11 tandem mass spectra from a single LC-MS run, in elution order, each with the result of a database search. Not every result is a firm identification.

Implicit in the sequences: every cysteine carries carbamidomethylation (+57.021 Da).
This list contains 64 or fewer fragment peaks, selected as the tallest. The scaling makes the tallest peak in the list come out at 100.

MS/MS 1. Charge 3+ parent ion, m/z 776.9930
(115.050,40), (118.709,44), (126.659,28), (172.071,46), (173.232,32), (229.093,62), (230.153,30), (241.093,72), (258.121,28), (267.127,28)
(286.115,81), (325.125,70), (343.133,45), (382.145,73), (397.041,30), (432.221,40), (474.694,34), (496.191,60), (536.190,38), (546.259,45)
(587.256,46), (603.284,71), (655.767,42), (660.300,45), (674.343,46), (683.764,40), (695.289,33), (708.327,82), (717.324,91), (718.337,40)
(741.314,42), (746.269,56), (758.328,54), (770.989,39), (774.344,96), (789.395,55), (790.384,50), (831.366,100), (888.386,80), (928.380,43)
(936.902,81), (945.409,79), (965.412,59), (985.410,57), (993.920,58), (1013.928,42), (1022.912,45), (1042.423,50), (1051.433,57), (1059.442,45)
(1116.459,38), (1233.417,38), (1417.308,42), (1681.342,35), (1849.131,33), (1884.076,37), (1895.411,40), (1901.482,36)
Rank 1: GGGGGGGGGGDKGGGGGGGGGGGGGGGGGGGGGGGGK (prob. 99%)
Chemical formula: C84H133N39O40; Intensity explained: 61%
Annotation: 115.050 = b2; 172.071 = b3; 229.093 = b4; 258.121 = a5; 286.115 = b5; 325.125 = b6-H2O; 343.133 = b6; 382.145 = b7-H2O; 432.221 = y6; 496.191 = b9-H2O; 546.259 = y8; 587.256 = y19 2+; 603.284 = y9; 655.767 = b21-NH3 2+; 660.300 = y10; 717.324 = y11; 758.328 = y25 2+; 770.989 = parent-H2O 3+; 774.344 = y12; 831.366 = y13; 888.386 = y14; 928.380 = b14; 936.902 = y29 2+; 945.409 = y15; 965.412 = y30 2+; 985.410 = b15; 993.920 = y31 2+; 1013.928 = y32-NH3 2+; 1042.423 = b16; 1059.442 = y17; 1116.459 = y18

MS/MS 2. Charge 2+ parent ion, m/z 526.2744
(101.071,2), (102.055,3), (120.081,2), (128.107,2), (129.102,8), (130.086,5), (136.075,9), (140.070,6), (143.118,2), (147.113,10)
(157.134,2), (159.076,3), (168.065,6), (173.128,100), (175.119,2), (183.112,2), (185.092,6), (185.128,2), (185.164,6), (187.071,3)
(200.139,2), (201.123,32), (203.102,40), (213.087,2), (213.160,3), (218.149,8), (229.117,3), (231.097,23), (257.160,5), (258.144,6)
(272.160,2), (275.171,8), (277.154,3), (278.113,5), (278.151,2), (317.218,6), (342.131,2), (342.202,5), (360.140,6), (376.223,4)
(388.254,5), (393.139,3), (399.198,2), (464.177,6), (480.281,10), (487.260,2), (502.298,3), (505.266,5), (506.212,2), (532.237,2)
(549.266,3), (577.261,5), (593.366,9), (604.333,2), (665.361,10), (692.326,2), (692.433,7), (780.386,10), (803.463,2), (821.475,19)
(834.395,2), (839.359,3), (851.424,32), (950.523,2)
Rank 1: SLADYNIQK (prob. 99%)
Chemical formula: C46H74N12O16; Intensity explained: 56%
Annotation: 101.071 = imm. Q; 129.102 = y1-H2O; 130.086 = y1-NH3; 136.075 = imm. Y; 147.113 = y1; 157.134 = int LA-CO; 159.076 = int AD-CO; 173.128 = a2; 183.112 = b2-H2O; 185.128 = int LA; 187.071 = int AD; 201.123 = b2; 257.160 = y2-H2O; 258.144 = y2-NH3; 272.160 = b3; 275.171 = y2; 278.113 = int YN; 388.254 = y3; 393.139 = int DYN; 464.177 = int ADYN; 502.298 = y4; 532.237 = b5-H2O; 665.361 = y5; 780.386 = y6; 834.395 = y7-NH3; 851.424 = y7
Probable second peptide in the scan: TEEVIYVAK/2 at m/z 526.29, with 218.149 = y2; 231.097 = b2; 317.218 = y3; 360.140 = b3; 480.281 = y4; 593.366 = y5; 692.433 = y6; 821.475 = y7; 950.523 = y8

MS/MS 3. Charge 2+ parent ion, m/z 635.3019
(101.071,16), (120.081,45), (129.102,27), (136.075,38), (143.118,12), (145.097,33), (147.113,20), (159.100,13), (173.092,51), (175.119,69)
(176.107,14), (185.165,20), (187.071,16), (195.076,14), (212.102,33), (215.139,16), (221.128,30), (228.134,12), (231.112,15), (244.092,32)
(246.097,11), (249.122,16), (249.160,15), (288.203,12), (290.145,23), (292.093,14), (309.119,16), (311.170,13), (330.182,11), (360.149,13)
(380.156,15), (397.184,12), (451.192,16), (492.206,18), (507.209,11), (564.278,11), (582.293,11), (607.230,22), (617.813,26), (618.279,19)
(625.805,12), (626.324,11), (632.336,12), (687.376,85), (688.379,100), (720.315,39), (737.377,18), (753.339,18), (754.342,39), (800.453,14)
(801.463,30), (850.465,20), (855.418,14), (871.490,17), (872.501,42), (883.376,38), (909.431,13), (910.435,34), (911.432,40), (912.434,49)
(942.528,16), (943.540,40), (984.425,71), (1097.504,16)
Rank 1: TAITYIDSDDR (prob. 99%)
Chemical formula: C53H84N14O22; Intensity explained: 26%
Annotation: 136.075 = imm. Y; 145.097 = a2; 173.092 = b2; 175.119 = y1; 290.145 = y2; 492.206 = y4; 607.230 = y5; 720.315 = y6; 883.376 = y7; 984.425 = y8; 1097.504 = y9

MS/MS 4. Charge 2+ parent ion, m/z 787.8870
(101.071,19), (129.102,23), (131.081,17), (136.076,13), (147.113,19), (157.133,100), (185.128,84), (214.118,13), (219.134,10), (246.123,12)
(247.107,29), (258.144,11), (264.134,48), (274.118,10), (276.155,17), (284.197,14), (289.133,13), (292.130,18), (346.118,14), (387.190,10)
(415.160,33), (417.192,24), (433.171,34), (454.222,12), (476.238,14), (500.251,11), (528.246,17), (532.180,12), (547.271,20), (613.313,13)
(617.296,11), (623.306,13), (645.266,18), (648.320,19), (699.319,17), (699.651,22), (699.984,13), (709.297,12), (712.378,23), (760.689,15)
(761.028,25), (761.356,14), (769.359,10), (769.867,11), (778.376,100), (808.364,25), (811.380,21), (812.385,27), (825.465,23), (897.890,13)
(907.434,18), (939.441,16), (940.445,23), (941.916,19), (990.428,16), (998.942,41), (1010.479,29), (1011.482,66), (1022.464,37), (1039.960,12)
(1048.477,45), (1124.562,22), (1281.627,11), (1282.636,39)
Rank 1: CKQPVVIADCGQLS (prob. 85%)
Chemical formula: C65H111N19O22S2; Intensity explained: 9%
Annotation: 101.071 = imm. Q; 219.134 = y2; 289.133 = b2; 387.190 = y4-NH3; 417.192 = b3; 613.313 = b5; 712.378 = b6; 825.465 = b7

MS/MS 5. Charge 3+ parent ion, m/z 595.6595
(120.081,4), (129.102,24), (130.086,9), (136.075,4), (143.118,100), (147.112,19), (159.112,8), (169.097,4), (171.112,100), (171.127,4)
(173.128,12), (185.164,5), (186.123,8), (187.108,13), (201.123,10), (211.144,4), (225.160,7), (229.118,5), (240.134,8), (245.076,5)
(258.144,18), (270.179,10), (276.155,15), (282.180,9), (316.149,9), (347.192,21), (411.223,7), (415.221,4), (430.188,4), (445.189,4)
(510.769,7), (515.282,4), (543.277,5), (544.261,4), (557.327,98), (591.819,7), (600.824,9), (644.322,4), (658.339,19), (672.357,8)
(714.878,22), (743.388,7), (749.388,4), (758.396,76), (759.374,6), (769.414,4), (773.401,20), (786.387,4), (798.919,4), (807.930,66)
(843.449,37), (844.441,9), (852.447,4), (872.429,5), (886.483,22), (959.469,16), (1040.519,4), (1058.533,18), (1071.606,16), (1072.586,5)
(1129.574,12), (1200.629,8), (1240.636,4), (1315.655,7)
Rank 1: VAVSLDEGKLTDPLAEK (prob. 99%)
Chemical formula: C78H133N19O28; Intensity explained: 82%
Annotation: 129.102 = y1-H2O; 130.086 = y1-NH3; 143.118 = a2; 147.112 = y1; 159.112 = int VS-CO; 169.097 = int VS-H2O; 171.112 = b2; 173.128 = int SL-CO; 186.123 = int GK; 187.108 = int VS; 201.123 = int SL; 211.144 = int PL; 229.118 = int LD; 245.076 = int DE; 258.144 = y2-H2O; 270.179 = b3; 276.155 = y2; 282.180 = int PLA; 316.149 = int SLD; 347.192 = y3; 411.223 = int PLAE; 445.189 = int SLDE; 557.327 = y5; 591.819 = y11-H2O 2+; 600.824 = y11 2+; 658.339 = y12 2+; 672.357 = y6; 714.878 = y13 2+; 749.388 = y14-H2O 2+; 758.396 = y14 2+; 773.401 = y7; 798.919 = y15-H2O 2+; 807.930 = y15 2+; 843.449 = y16 2+; 886.483 = y8; 1071.606 = y10

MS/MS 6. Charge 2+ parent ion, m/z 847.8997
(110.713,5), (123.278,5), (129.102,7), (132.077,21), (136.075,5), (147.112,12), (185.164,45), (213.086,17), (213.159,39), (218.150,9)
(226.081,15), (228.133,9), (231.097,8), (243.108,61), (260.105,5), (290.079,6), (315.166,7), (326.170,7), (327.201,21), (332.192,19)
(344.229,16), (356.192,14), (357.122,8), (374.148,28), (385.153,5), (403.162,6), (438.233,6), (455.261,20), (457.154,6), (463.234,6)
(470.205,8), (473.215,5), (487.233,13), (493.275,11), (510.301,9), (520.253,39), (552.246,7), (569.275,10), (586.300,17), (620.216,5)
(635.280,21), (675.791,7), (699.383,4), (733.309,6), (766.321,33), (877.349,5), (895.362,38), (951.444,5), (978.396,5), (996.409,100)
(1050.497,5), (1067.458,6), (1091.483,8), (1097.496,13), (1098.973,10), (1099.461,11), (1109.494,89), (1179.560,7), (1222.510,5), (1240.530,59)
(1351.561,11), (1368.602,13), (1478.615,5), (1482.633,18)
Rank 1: VLNQMLTEMDGMNAK (prob. 50%); else VLNQMITEMDGMNAK (prob. 50%)
The sequence fits with Ile and with Leu.
Annotation for the leading candidate: 129.102 = y1-H2O; 147.112 = y1; 185.164 = a2; 213.086 = int TE-H2O; 213.159 = b2; 218.150 = y2; 228.133 = int LN; 231.097 = int TE; 243.108 = int NQ; 260.105 = int QM; 315.166 = y3-NH3; 327.201 = b3; 332.192 = y3; 356.192 = int LNQ; 374.148 = int NQM; 438.233 = b4-NH3; 455.261 = b4; 463.234 = y4; 487.233 = int LNQM; 520.253 = y5; 569.275 = b5-NH3; 586.300 = b5; 635.280 = y6; 675.791 = y12-H2O 2+; 699.383 = b6; 733.309 = y13-NH3 2+; 766.321 = y7; 877.349 = y8-H2O; 895.362 = y8; 978.396 = y9-H2O; 996.409 = y9; 1091.483 = y10-H2O; 1109.494 = y10; 1240.530 = y11; 1351.561 = y12-NH3; 1368.602 = y12; 1482.633 = y13

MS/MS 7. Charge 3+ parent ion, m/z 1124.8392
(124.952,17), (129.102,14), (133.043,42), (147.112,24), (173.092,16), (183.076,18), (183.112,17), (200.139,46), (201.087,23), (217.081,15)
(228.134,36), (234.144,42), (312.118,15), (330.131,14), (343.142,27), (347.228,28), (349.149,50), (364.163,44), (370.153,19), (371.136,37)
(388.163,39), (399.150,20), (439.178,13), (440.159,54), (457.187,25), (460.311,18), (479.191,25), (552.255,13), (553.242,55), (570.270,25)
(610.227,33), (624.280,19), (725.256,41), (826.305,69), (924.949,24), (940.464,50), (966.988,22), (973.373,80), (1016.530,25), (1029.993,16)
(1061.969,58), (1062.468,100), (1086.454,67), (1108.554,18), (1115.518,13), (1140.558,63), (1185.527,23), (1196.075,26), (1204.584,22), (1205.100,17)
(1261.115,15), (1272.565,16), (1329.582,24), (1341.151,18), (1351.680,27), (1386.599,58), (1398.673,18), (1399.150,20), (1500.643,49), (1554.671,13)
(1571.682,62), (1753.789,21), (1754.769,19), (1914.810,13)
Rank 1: EAESCDCLQGFQVCHSLGGGTGSGM[+15.9949]GTLLISK (prob. 90%)
Chemical formula: C137H222N40O51S4; Intensity explained: 28%
Annotation: 129.102 = y1-H2O; 133.043 = imm. C(cam); 147.112 = y1; 173.092 = a2; 183.076 = b2-H2O; 201.087 = b2; 228.134 = int LGG; 234.144 = y2; 312.118 = b3-H2O; 330.131 = b3; 347.228 = y3; 388.163 = int QVC; 399.150 = b4-H2O; 460.311 = y4; 924.949 = y19 2+; 1029.993 = y21-NH3 2+; 1108.554 = y23-CH4SO 2+; 1140.558 = y23 2+; 1196.075 = y24-NH3 2+; 1204.584 = y24 2+; 1341.151 = y26 2+; 1351.680 = y15

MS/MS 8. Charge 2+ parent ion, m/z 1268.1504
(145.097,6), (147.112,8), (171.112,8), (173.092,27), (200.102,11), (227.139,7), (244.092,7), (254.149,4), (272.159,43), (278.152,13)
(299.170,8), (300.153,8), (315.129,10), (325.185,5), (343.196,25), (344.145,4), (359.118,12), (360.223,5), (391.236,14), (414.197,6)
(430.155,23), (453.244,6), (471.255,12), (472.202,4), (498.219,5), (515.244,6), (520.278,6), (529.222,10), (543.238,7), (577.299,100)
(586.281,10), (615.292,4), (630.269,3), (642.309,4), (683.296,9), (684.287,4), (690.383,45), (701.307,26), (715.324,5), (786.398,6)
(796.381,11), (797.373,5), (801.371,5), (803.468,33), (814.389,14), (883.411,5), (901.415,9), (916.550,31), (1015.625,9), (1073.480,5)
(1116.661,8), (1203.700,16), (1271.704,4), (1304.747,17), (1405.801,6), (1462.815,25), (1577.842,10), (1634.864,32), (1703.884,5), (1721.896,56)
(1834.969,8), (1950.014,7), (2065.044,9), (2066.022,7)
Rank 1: TAVAQDDISGDGTTSTVLLIGELMK (prob. 99%)
Chemical formula: C107H183N27O41S; Intensity explained: 92%
Annotation: 145.097 = a2; 147.112 = y1; 171.112 = int AV; 173.092 = b2; 200.102 = int AQ; 244.092 = int QD; 254.149 = b3-H2O; 272.159 = b3; 278.152 = y2; 299.170 = int VAQ; 300.153 = int IGE; 315.129 = int AQD; 325.185 = b4-H2O; 343.196 = b4; 344.145 = int DDI; 359.118 = int QDD; 391.236 = y3; 414.197 = int VAQD; 430.155 = int AQDD; 453.244 = b5-H2O; 471.255 = b5; 472.202 = int QDDI; 520.278 = y4; 577.299 = y5; 586.281 = b6; 683.296 = b7-H2O; 684.287 = b7-NH3; 690.383 = y6; 701.307 = b7; 786.398 = a8; 796.381 = b8-H2O; 797.373 = b8-NH3; 803.468 = y7; 814.389 = b8; 883.411 = b9-H2O; 901.415 = b9; 916.550 = y8; 1015.625 = y9; 1073.480 = b11; 1116.661 = y10; 1203.700 = y11; 1304.747 = y12; 1405.801 = y13; 1462.815 = y14; 1577.842 = y15; 1634.864 = y16; 1703.884 = y17-H2O; 1721.896 = y17; 1834.969 = y18; 1950.014 = y19; 2065.044 = y20

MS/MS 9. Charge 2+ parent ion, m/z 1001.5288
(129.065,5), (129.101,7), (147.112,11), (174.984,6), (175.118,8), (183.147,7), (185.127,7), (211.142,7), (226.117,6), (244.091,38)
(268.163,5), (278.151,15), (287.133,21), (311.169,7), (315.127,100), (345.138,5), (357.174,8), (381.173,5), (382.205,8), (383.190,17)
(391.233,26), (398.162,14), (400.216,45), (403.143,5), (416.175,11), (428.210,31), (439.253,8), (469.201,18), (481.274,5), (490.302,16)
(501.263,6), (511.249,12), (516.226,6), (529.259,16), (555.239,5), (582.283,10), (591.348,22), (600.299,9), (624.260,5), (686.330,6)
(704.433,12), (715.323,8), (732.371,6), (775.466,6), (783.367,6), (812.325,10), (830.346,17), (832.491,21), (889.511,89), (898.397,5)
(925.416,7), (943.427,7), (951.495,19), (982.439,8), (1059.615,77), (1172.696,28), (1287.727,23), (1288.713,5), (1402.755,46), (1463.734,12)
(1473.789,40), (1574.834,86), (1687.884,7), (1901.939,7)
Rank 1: AGDAITADDLGIGGALTVLMK (prob. 99%)
Chemical formula: C86H148N22O30S; Intensity explained: 79%
Annotation: 129.065 = b2; 129.101 = y1-H2O; 147.112 = y1; 185.127 = int AI; 244.091 = b3; 278.151 = y2; 287.133 = a4; 315.127 = b4; 357.174 = int GDAI; 391.233 = y3; 400.216 = a5; 403.143 = int TADD; 428.210 = b5; 490.302 = y4; 501.263 = a6; 511.249 = b6-H2O; 529.259 = b6; 582.283 = b7-H2O; 591.348 = y5; 600.299 = b7; 704.433 = y6; 715.323 = b8; 775.466 = y7; 830.346 = b9; 832.491 = y8; 889.511 = y9; 925.416 = b10-H2O; 943.427 = b10; 982.439 = b11-H2O; 1059.615 = y11; 1172.696 = y12; 1287.727 = y13; 1402.755 = y14; 1473.789 = y15; 1574.834 = y16

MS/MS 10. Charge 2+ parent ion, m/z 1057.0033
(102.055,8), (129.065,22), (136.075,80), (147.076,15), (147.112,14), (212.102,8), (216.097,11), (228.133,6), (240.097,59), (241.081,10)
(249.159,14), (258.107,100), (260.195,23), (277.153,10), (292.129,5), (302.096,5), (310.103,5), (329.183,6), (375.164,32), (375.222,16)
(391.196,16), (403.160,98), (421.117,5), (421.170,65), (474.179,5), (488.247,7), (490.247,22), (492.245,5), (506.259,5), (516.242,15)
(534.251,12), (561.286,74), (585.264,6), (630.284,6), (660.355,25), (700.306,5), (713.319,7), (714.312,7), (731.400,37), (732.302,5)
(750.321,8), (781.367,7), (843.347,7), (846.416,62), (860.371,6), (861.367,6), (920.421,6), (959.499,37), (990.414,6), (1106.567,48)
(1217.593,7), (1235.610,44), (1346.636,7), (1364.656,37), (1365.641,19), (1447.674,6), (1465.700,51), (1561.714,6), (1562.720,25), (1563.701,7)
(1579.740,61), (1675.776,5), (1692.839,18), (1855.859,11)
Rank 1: EQYLNTEEFIDAVADDLK (prob. 99%)
Chemical formula: C93H141N21O35; Intensity explained: 82%
Annotation: 102.055 = a1; 136.075 = imm. Y; 147.112 = y1; 216.097 = int NT; 228.133 = int LN; 240.097 = b2-H2O; 241.081 = b2-NH3; 249.159 = int YL-CO; 258.107 = b2; 260.195 = y2; 277.153 = int YL; 292.129 = int QY; 302.096 = int ADD; 329.183 = int LNT; 375.222 = y3; 391.196 = int YLN; 403.160 = b3-H2O; 421.170 = b3; 474.179 = int NTEE; 490.247 = y4; 492.245 = int YLNT; 506.259 = a4; 516.242 = b4-H2O; 534.251 = b4; 561.286 = y5; 630.284 = b5-H2O; 660.355 = y6; 781.367 = y14-H2O 2+; 846.416 = y8; 860.371 = b7-H2O; 861.367 = b7-H2O M+1; 959.499 = y9; 1106.567 = y10; 1217.593 = y11-H2O; 1235.610 = y11; 1346.636 = y12-H2O; 1364.656 = y12; 1465.700 = y13; 1562.720 = y14-NH3; 1579.740 = y14; 1692.839 = y15

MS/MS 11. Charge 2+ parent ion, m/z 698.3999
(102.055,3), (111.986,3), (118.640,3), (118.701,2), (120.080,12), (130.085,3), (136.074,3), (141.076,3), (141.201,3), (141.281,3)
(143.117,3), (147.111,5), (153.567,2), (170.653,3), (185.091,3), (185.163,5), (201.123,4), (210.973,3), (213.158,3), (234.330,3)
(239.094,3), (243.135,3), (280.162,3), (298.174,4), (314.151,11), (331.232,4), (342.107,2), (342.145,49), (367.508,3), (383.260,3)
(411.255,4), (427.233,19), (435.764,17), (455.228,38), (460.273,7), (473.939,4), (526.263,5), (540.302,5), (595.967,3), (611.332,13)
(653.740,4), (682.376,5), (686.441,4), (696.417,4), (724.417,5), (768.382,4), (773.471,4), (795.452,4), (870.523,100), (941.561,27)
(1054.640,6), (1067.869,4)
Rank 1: [-17.0265]-QMVLAPSLLEALK (prob. 99%)
Chemical formula: C64H110N14O18S; Intensity explained: 78%
Annotation: 102.055 = imm. E; 130.085 = y1-NH3; 147.111 = y1; 185.091 = int PS; 185.163 = int VL-CO; 201.123 = int SL; 213.158 = int VL; 280.162 = int PSL-H2O; 298.174 = int PSL; 314.151 = a3; 331.232 = y3; 342.145 = b3; 411.255 = int PSLL; 427.233 = a4; 435.764 = y8 2+; 455.228 = b4; 460.273 = y4; 526.263 = b5; 540.302 = int PSLLE; 611.332 = int PSLLEA; 686.441 = y6; 773.471 = y7; 870.523 = y8; 941.561 = y9; 1054.640 = y10

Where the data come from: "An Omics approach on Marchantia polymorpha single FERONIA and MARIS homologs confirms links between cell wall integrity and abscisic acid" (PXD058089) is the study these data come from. The biological material was derived from Marchantia polymorpha. Sample details: run type: fraction series; material: thallus with rhizoids; pooled conditions: Tak-1, Tak-2, Mpfer-1, Mpmri-1; extract: strong cation exchange fractionation; fraction: SCX fraction 5. The digesting enzyme was trypsin. Which instrument and fragmentation? Q Exactive Plus and HCD.